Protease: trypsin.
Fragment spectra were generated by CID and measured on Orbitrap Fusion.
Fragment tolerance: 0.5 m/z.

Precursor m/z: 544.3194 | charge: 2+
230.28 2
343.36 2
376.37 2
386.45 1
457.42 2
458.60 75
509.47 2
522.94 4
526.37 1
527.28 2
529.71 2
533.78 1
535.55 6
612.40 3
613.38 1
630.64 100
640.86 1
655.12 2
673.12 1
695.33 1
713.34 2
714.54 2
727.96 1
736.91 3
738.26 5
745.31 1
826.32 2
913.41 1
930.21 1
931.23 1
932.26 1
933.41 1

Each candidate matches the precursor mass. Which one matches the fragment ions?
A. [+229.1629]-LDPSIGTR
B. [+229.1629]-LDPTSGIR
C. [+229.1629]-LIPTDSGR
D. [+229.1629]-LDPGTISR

Candidate D. Looking at matched b and y ions, we get 6 for A, 6 for B, 4 for C and 9 for D.

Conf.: 99%
Annotation:
y6: 630.64
b2: 458.60
prec-H2O++: 535.55
a3: 527.28
b1: 343.36